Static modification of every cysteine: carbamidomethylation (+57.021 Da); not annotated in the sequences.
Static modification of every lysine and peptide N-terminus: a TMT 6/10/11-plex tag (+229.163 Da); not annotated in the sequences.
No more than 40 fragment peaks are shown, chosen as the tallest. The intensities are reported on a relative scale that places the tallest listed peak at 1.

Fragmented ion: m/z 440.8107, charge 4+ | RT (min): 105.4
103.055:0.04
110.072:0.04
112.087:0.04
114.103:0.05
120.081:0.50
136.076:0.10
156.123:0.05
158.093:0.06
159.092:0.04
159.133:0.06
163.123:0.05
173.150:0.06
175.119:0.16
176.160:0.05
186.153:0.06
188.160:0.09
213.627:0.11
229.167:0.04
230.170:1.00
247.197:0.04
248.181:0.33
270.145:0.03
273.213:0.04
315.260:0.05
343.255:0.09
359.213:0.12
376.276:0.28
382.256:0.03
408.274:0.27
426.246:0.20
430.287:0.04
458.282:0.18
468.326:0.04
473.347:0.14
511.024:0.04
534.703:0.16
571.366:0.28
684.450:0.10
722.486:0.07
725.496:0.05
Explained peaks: [(376.276, "y1 +K"), (473.347, "y4(2+) +LVK"), (343.255, "b1 +L"), (408.274, "b3(2+) +KD"), (315.260, "a1"), (230.170, "whole tag")]
Call: LKDLVKK
Match probability: 95%
Molecular formula: C71[13C]16H154N14[15N]4O18; Monoisotopic mass: 1759.2107 Da; Precursor mass error: +1.7 ppm; Share of listed intensity explained: 35%; Bond coverage: 3 of 6; Residues the ladder does not order: K2-D3, L4-K6

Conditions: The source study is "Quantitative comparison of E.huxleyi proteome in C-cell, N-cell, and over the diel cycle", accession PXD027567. Origin (species): Emiliania huxleyi. Proteins were digested with trypsin. Note that the data were acquired on Q Exactive HF with HCD fragmentation.